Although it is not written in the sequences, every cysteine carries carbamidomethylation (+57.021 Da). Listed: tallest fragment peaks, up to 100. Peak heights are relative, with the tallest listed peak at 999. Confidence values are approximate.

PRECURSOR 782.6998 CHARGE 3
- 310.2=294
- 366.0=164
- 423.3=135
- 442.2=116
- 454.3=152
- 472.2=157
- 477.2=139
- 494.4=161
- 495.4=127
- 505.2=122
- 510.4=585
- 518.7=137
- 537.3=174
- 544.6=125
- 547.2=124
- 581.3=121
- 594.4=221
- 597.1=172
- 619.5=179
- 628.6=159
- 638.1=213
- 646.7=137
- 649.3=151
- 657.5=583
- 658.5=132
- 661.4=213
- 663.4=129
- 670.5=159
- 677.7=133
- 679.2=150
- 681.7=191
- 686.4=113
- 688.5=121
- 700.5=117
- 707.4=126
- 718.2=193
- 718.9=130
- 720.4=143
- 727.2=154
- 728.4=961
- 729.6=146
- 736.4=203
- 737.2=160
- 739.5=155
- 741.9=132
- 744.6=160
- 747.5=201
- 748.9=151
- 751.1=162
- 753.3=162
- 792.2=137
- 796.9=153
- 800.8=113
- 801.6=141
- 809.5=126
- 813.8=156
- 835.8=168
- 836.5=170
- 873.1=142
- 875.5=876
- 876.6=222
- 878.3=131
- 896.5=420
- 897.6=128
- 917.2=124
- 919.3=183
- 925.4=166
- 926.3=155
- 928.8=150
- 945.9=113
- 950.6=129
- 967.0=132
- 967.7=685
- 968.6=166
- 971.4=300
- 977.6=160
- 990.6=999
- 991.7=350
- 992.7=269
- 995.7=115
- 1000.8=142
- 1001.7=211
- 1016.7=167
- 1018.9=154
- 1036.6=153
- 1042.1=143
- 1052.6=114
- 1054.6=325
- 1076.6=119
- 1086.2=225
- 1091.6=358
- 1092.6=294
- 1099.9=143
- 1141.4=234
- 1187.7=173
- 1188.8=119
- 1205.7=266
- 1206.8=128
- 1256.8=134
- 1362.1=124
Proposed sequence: GTSVDDHALASSNTDFAFSLYK
Confidence: 0.99
Next best: none found
Modifications: none
Theoretical neutral mass: 2345.0812 Da
Error: -1.5 ppm
Bond coverage: 13 of 21
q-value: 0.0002
Observed mass: 2345.078 Da
Residues the ladder does not order: G1-V4, D5-L9, Y21-K22
Assigned peaks:
mz,ion
310.2,y2+
423.3,y3+
442.2,b5-H2O+
510.4,y4+
628.6,b13++
657.5,y5+
658.5,y5+ isotope
679.2,b14++
728.4,y6+
729.6,y6+ isotope
736.4,b15++
875.5,y7+
876.6,y7+ isotope
896.5,b9+
897.6,b9+ isotope
919.3,b18++
967.7,b10+
968.6,b10+ isotope
990.6,y8+
991.7,y8+ isotope
1001.7,y18++
1054.6,b11+
1091.6,y9+
1092.6,y9+ isotope
1141.4,b12+
1187.7,y10-H2O+
1188.8,y10-H2O+ isotope
1205.7,y10+
1206.8,y10+ isotope

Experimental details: Species sampled: Ovis aries. Digested with trypsin. Run on LTQ Orbitrap Velos. The fragment scans are low resolution (about ±0.5 m/z).